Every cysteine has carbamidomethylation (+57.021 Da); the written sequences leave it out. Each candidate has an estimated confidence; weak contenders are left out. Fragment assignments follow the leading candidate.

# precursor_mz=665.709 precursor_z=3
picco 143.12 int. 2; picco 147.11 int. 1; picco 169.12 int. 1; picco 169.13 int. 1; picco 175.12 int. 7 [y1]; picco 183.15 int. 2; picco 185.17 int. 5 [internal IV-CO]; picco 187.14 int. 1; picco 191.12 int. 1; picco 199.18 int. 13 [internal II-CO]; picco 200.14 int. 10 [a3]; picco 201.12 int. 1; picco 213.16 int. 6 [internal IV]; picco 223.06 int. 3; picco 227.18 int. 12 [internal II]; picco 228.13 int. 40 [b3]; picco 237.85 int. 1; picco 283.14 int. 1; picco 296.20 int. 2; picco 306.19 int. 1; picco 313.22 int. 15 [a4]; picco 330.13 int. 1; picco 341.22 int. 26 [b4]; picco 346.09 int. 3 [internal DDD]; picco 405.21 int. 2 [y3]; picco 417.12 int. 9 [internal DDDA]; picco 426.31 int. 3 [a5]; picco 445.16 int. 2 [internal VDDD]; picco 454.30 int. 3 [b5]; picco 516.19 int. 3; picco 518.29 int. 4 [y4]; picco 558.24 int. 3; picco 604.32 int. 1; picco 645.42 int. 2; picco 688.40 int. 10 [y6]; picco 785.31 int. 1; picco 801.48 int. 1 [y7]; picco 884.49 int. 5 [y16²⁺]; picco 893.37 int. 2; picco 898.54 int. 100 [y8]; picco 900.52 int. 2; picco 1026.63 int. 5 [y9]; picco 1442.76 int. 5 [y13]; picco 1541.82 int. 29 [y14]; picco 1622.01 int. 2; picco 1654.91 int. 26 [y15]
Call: GGIIIVDDDAKPIGIITER [99%]
Chemical formula: C88H151N23O29
Monoisotopic mass: 1994.1048 Da
Bond coverage: 11 of 18
Protein match: Putative CBS domain-containing signal transduction (NVIE_024740, A0A060HML9)

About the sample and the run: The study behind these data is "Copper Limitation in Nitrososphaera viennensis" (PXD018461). In terms of species, the sample is from Nitrososphaera viennensis EN76. The study examines how the soil ammonia-oxidizing archaeon Nitrososphaera viennensis responds to copper limitation induced by the chelator TETA. Transcriptomics compared copper-limited and copper-replete cultures. Proteomics covered only two copper-limited cultures harvested on day 13, with no control proteomes. Conditions of this sample: strain: EN76; material: cells; treatment: copper limitation (TETA chelator); time: 13 days; extract: TRIzol protein extract. Peptides were produced with trypsin as the protease. Run on Q Exactive Plus. The peak lists were processed by MaxQuant, which moves fragments of known charge to their 1+ m/z.